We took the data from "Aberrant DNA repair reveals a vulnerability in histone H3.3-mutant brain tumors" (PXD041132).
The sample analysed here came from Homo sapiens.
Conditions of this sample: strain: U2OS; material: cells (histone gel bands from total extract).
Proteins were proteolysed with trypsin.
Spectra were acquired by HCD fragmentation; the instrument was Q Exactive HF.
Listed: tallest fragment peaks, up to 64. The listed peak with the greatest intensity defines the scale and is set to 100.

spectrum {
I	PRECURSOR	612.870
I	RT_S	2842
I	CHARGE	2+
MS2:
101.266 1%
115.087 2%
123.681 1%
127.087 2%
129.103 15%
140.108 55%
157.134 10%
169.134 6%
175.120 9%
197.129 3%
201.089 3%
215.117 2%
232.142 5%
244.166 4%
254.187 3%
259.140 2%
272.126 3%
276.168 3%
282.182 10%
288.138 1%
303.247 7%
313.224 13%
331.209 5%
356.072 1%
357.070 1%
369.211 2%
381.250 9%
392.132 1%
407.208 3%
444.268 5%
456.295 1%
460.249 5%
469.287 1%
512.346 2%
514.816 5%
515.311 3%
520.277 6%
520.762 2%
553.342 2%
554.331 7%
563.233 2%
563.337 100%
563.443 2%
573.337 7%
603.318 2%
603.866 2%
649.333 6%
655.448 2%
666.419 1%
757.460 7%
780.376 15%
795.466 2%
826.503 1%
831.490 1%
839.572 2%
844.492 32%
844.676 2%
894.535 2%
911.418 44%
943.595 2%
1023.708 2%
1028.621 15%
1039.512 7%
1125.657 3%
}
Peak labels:
175.120,y1 +R
232.142,y2 +G
331.209,y3 +V
460.249,y4 +E
573.337,y5 +L
757.460,y6 +K(+56.03)
844.492,y7 +S
1028.621,y8 +K(+56.03)
514.816,y8^2+
1125.657,y9 +P
563.337,y9^2+
197.129,b2 +VP
381.250,b3 +K(+56.03)
894.535,b7
215.117,y2-NH3
554.331,y9-H2O^2+
169.134,a2
603.866,p-H2O^2+
254.187,int. PK(+56.03)-CO
282.182,int. PK(+56.03)
666.419,int. PK(+56.03)SK(+56.03)L
795.466,int. PK(+56.03)SK(+56.03)LE
Ranking:
  VPK(+56.03)SK(+56.03)LEVGR, probability 0.90
Chemical formula: C55H97N15O16
Matched intensity: 50%
Backbone bonds with an ion: 9 of 9
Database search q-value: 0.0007
From protein: Protein BUD31 homolog (BUD31, P41223)
Species: Homo sapiens
Observed mass: 1223.725 Da
Stretches of unproven order: none